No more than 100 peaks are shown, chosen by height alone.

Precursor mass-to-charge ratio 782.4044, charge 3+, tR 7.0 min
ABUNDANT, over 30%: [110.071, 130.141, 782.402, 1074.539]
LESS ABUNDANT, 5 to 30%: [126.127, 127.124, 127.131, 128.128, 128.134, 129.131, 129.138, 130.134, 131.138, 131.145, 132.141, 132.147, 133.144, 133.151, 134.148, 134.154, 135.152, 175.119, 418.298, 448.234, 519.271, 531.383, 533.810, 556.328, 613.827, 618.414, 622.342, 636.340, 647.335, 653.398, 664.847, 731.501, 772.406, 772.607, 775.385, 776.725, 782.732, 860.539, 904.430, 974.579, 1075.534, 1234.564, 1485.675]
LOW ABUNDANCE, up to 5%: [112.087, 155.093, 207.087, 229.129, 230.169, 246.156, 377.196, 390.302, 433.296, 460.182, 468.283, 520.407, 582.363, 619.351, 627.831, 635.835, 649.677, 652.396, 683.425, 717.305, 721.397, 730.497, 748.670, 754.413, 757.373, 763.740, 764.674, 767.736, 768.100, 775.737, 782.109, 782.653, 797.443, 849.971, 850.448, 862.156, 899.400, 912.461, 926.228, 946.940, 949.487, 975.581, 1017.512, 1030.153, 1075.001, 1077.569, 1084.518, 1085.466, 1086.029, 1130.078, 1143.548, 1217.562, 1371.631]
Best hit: [TMTpro]-ILSLENHC[Carbamidomethyl]GLEQQAAMAR, near certain, 99%
Mods: a TMTpro tag on the N-terminus and carbamidomethylation on C8; Theoretical neutral mass: 2344.1952 Da; Share of listed intensity explained: 80%; Backbone bonds with an ion: 17 of 17; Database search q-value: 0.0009; Protein match: 1-phosphatidylinositol 4,5-bisphosphate phosphodiesterase delta-3 (PLCD3, Q8N3E9); Residues: 427-444; Measured neutral mass: 2344.191 Da; Peptide ends: one end was not made by the enzyme
Peak annotations: 782.402 prec^3; 110.071 imm. H; 130.141 tag reporter; 1074.539 y10; 1234.564 y11; 129.131 tag reporter; 134.148 tag reporter; 904.430 y8; 128.134 tag reporter; 128.128 tag reporter; 782.732 prec^3 iso1; 130.134 tag reporter; 131.138 tag reporter; 175.119 y1; 775.385 y7; 129.138 tag reporter; 134.154 tag reporter; 974.579 b6; 132.141 tag reporter; 618.414 b3; 860.539 b5; 126.127 tag reporter; 127.131 tag reporter; 133.151 tag reporter; 418.298 b1; 131.145 tag reporter; 132.147 tag reporter; 664.847 b9^2; 135.152 tag reporter; 636.340 b8^2; 519.271 y5; 127.124 tag reporter; 776.725 prec-NH3^3; 531.383 b2; 133.144 tag reporter; 1075.534 y10 iso1; 556.328 b7^2; 448.234 y4; 647.335 y6; 1485.675 y13; 731.501 b4; 460.182 int C[Carbamidomethyl]GLE; 899.400 y16-NH3^2; 721.397 b10^2; 949.487 b14^2; 627.831 b8-NH3^2; 390.302 a1; 246.156 y2; 229.129 y2-NH3; 1371.631 y12; 377.196 y3; 112.087 imm. R-NH3; 975.581 b6 iso1; 1017.512 y9

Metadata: The material is from Homo sapiens. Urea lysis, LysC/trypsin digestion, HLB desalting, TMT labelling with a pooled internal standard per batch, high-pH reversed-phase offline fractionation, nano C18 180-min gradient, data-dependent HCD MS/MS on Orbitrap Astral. Recorded for this sample: run type: fraction series; material: spinal cord tissue; extract: high-pH reversed-phase peptide fraction; fraction: 87. Proteolysis was carried out with trypsin. The mass spectrometer used was Orbitrap Astral, with HCD as the fragmentation method.